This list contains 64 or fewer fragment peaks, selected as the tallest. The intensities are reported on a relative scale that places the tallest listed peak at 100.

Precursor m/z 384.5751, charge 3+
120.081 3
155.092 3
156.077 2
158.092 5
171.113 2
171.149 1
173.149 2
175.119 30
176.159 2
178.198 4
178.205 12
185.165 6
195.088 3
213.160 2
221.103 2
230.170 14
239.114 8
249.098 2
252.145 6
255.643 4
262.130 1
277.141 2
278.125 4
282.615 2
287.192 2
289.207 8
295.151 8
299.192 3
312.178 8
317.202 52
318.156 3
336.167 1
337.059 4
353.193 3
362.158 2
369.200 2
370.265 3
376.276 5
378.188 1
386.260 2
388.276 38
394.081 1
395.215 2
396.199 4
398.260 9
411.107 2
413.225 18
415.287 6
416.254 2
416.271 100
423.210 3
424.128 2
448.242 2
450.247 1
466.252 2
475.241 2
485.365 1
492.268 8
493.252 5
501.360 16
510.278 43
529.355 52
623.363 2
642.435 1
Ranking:
  (tmt)-SVLLPTHR	confident, 99%
Elemental formula: C49[13C]4H91N14[15N]O13
Calculated monoisotopic mass: 1150.7025 Da
Error: +0.8 ppm
Bonds covered: 7 of 7
Protein match: RNA demethylase ALKBH5 (Alkbh5, Q3TSG4)
Location: 351-358
Protein's organism: Mus musculus
Residues whose order the peaks leave open: none
Assignments:
120.081 3 none
155.092 3 none
156.077 2 none
158.092 5 y1-17
171.113 2 none
171.149 1 none
173.149 2 none
175.119 30 y1
176.159 2 none
178.198 4 none
178.205 12 none
185.165 6 int. VL-28
195.088 3 none
213.160 2 int. VL
221.103 2 int. TH-18
230.170 14 cleaved tag
239.114 8 int. TH
249.098 2 none
252.145 6 none
255.643 4 y4(2+)
262.130 1 none
277.141 2 none
278.125 4 none
282.615 2 none
287.192 2 none
289.207 8 a1
295.151 8 y2-17
299.192 3 none
312.178 8 y2
317.202 52 b1
318.156 3 int. PTH-18
336.167 1 int. PTH
337.059 4 none
353.193 3 none
362.158 2 none
369.200 2 none
370.265 3 none
376.276 5 none
378.188 1 none
386.260 2 none
388.276 38 a2
394.081 1 none
395.215 2 y3-18
396.199 4 y3-17
398.260 9 b2-18
411.107 2 none
413.225 18 y3
415.287 6 none
416.254 2 none
416.271 100 b2
423.210 3 none
424.128 2 none
448.242 2 none
450.247 1 none
466.252 2 none
475.241 2 none
485.365 1 none
492.268 8 y4-18
493.252 5 y4-17
501.360 16 a3
510.278 43 y4
529.355 52 b3
623.363 2 y5
642.435 1 b4

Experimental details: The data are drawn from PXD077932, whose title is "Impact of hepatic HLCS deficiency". Sample organism: Mus musculus. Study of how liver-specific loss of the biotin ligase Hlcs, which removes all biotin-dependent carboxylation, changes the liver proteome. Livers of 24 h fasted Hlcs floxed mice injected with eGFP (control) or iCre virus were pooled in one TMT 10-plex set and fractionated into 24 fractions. Sample details: run type: fraction series; material: liver; genotype: Hlcs floxed; time: 24 h fasted; tmt mix: eGFP-injected control and iCre-injected Hlcs liver knockout; fraction: 8. Protease used: trypsin. How were the spectra acquired? On Orbitrap Fusion Lumos, using HCD.